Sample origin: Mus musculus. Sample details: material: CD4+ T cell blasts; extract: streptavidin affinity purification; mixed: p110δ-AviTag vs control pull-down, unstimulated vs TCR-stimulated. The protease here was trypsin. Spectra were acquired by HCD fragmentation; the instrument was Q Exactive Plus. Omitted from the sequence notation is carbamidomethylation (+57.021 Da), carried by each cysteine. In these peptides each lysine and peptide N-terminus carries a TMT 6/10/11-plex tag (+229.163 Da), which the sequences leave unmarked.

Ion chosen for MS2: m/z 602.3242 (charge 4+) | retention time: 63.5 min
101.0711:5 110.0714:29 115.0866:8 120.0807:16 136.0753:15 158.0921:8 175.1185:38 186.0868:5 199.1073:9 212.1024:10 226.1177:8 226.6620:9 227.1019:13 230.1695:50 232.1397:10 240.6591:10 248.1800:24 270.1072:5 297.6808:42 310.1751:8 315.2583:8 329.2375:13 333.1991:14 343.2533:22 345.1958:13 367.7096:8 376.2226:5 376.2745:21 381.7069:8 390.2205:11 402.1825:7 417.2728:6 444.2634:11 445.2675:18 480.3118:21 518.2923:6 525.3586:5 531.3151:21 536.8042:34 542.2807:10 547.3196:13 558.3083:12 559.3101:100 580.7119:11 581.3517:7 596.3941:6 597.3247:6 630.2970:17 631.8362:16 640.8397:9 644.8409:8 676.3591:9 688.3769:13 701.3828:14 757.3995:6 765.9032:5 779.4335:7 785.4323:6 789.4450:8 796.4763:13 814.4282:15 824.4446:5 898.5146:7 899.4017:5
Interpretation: IHNANPELTDGQIQAMLRR
Match confidence: 99%
Formula: C99[13C]4H173N32[15N]O31S
Matched intensity: 40%
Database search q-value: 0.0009
Order not shown by the fragments: T9-D10, G11-Q12, I13-R18
Matched peaks:
* 230.1695 = intact tag
* 297.6808 = b3++
* 175.1185 = y1
* 536.8042 = y9++
* 110.0714 = H immonium
* 343.2533 = b1
* 480.3118 = b2
* 814.4282 = y14++
* 333.1991 = b4++
* 701.3828 = y12++
* 390.2205 = b5++
* 444.2634 = y7++
* 240.6591 = b2++
* 644.8409 = y11++
* 315.2583 = a1
* 381.7069 = b5-NH3++
* 158.0921 = y1-NH3
* 779.4335 = b5
* 101.0711 = Q immonium
* 765.9032 = y13++